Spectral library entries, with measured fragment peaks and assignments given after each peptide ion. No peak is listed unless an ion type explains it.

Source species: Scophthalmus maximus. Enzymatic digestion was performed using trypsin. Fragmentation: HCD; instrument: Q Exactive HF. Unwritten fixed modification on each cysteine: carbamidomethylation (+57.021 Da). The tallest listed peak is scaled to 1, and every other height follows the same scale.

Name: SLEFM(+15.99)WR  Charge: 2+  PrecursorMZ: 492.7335
120.081 <0.07> [imm. F]
159.092 <0.01> [imm. W]
173.128 <1.00> [a2]
175.119 <0.06> [y1]
201.123 <0.25> [b2]
215.138 <0.03> [int LE-CO]
243.135 <0.02> [int LE]
328.153 <0.01> [y4 2+]
330.167 <0.03> [b3]
344.171 <0.02> [y2-NH3]
361.199 <0.06> [y2]
406.144 <0.02> [int EFM(+15.99)-H2O]
424.152 <0.01> [int EFM(+15.99)]
444.236 <0.02> [y3-CH4SO]
508.232 <0.06> [y3]
591.304 <0.13> [y4-CH4SO]
655.298 <0.20> [y4]
720.346 <0.35> [y5-CH4SO]
766.336 <0.04> [y5-H2O]
784.345 <0.44> [y5]
Match probability: 0.99

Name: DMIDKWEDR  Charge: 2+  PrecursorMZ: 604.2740
159.092 <0.12> [imm. W]
175.119 <0.48> [y1]
201.124 <0.46> [int ID-CO]
219.080 <0.76> [a2]
229.119 <0.14> [int ID]
244.131 <0.14> [int DK]
247.075 <0.55> [b2]
290.146 <0.23> [y2]
367.184 <0.11> [y5 2+]
419.192 <0.11> [y3]
424.700 <0.14> [y6 2+]
481.240 <0.39> [y7 2+]
546.760 <0.26> [y8 2+]
595.760 <0.23> [parent-NH3 2+]
715.346 <0.15> [y5-H2O]
733.362 <0.49> [y5]
848.390 <1.00> [y6]
961.475 <0.44> [y7]
Match probability: 0.99